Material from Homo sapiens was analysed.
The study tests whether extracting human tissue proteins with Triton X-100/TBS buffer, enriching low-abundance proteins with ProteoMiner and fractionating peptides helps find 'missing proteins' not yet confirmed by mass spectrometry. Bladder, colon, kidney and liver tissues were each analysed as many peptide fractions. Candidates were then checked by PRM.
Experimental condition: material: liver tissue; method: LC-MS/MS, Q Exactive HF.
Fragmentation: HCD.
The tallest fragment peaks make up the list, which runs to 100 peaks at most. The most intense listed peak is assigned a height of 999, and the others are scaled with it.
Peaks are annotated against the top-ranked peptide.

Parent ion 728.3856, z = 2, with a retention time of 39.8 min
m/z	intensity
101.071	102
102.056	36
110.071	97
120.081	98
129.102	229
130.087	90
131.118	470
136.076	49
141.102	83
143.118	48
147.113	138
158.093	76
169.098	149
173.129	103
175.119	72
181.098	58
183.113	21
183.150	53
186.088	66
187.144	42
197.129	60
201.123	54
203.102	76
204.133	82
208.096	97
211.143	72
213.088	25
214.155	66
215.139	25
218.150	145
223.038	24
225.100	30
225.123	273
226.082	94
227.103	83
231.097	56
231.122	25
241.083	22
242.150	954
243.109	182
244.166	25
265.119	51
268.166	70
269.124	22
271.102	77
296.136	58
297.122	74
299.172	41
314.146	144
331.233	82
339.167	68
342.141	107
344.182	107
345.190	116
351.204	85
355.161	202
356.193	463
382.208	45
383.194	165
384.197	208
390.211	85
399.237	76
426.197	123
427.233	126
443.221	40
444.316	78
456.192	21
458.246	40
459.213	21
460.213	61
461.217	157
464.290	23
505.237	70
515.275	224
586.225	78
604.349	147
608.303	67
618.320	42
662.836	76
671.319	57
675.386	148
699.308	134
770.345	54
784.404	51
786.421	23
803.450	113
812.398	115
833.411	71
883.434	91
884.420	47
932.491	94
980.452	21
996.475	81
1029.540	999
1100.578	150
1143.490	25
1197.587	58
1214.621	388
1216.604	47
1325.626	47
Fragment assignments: 101.071 -> Q immonium, 102.056 -> E immonium, 129.102 -> y1-H2O, 130.087 -> y1-NH3, 141.102 -> int. AP-CO, 147.113 -> y1, 158.093 -> int. NA-CO, 169.098 -> int. AP, 186.088 -> int. NA, 201.123 -> y2-NH3, 214.155 -> a2, 218.150 -> y2, 225.123 -> b2-NH3, 227.103 -> int. PE, 242.150 -> b2, 243.109 -> int. QN, 314.146 -> int. QNA, 331.233 -> y3, 339.167 -> b3-NH3, 355.161 -> int. PEQ, 356.193 -> b3, 399.237 -> a4, 426.197 -> int. APEQ, 427.233 -> b4, 444.316 -> y4, 458.246 -> int. AC(cam)LL, 515.275 -> y9 2+, 604.349 -> y5, 662.836 -> y12-H2O 2+, 675.386 -> y6, 786.421 -> y7-NH3, 803.450 -> y7, 932.491 -> y8, 1029.540 -> y9, 1100.578 -> y10, 1197.587 -> y11-NH3, 1214.621 -> y11
Potential peptides:
1. IQNAPEQAC(cam)LLAK 99%
Monoisotopic mass: 1454.7551 Da; Bond coverage: 11 of 12; Source protein: 14-3-3 protein eta (YWHAH, Q04917); Location: 186-198; Protein's organism: Homo sapiens; Observed mass: 1454.757 Da